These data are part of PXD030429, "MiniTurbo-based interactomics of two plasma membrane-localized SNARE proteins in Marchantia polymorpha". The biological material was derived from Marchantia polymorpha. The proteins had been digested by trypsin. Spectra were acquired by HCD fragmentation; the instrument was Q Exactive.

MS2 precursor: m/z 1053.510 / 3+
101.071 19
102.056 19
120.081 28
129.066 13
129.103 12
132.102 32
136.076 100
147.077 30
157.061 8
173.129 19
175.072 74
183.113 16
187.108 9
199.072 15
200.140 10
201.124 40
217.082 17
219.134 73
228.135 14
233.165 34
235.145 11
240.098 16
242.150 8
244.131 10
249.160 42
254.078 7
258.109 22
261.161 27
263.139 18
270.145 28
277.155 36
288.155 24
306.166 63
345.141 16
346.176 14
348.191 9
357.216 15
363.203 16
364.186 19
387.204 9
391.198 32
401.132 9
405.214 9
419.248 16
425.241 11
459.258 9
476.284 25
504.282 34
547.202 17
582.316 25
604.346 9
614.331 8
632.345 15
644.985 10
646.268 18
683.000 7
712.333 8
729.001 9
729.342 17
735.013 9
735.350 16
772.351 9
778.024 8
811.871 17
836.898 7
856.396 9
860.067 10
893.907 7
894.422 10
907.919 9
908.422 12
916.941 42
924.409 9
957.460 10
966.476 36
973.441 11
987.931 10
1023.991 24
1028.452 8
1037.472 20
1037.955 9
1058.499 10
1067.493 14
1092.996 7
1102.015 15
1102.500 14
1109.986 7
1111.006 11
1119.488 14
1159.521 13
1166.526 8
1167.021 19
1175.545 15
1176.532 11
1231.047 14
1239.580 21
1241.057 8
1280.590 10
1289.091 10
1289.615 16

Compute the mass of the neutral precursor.
3157.508 Da, which is the difference m/z − 1.00728 multiplied by 3.

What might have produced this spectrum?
{"IFSGVGAGGGGMGGPHPDAPLVDSSEQVYISSL": 0.99}

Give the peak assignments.
132.102 y1, 219.134 y2, 306.166 y3, 419.248 y4, 582.316 y5, 261.161 b2, 348.191 b3, 405.214 b4, 504.282 b5, 632.345 b7, 811.871 b19^2, 916.941 b21^2, 966.476 b22^2, 1023.991 b23^2, 1067.493 b24^2, 1111.006 b25^2, 1175.545 b26^2, 1239.580 b27^2, 1289.091 b28^2, 201.124 y2-H2O, 288.155 y3-H2O, 387.204 b4-H2O, 614.331 b7-H2O, 973.441 b12-H2O, 907.919 b21-H2O^2, 957.460 b22-H2O^2, 1058.499 b24-H2O^2, 1102.015 b25-H2O^2, 1166.526 b26-H2O^2, 1231.047 b27-NH3^2, 1280.590 b28-NH3^2, 233.165 a2, 476.284 a5, 604.346 a7, 129.066 int. GA, 147.077 int. SS-CO, 157.061 int. SS-H2O, 175.072 int. SS, 199.072 int. SE-H2O, 200.140 int. QV-CO, 217.082 int. SE, 228.135 int. QV, 235.145 int. VY-CO, 240.098 int. EQ-H2O, 244.131 int. SGV, 249.160 int. YI-CO, 258.109 int. EQ, 263.139 int. VY, 277.155 int. YI, 345.141 int. SEQ, 346.176 int. YIS-H2O, 364.186 int. YIS, 391.198 int. QVY, 425.241 int. PLVD, 101.071 immonium Q, 102.056 immonium E, 120.081 immonium F, 136.076 immonium Y, 908.422 b21-H2O^2 M+1, 1167.021 b26-H2O^2 M+1